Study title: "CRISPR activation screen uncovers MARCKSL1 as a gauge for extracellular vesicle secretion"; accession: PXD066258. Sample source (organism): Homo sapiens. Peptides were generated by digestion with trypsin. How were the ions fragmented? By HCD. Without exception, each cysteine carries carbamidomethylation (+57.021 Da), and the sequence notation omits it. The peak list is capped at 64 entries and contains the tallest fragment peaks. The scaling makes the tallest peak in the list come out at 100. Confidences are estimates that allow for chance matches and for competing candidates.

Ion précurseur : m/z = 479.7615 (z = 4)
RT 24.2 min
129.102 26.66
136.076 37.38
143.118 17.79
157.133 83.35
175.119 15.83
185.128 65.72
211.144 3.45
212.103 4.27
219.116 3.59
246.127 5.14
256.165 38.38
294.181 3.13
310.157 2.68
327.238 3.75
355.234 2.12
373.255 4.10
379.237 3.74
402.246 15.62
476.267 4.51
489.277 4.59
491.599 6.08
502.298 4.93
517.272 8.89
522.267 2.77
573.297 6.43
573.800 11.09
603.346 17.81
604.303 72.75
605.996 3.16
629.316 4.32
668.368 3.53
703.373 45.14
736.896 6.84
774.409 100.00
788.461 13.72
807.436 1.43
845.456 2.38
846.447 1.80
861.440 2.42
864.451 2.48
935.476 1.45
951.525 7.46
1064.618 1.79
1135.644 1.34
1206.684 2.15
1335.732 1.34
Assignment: TGTALHEAALYGKTEVVR
Conf.: 99%
PTMs: none; Molecular formula: C84H138N24O27; Calculated monoisotopic mass: 1915.0163 Da; Error: +0.3 ppm; Bonds covered: 11 of 17; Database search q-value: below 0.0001
Identified fragments:
m/z 175.119: y1
m/z 373.255: y3
m/z 502.298: y4
m/z 603.346: y5
m/z 788.461: y7
m/z 951.525: y8
m/z 476.267: y8++
m/z 1064.618: y9
m/z 1135.644: y10
m/z 1206.684: y11
m/z 1335.732: y12
m/z 668.368: y12++
m/z 736.896: y13++
m/z 491.599: y13+++
m/z 136.076: imm. Y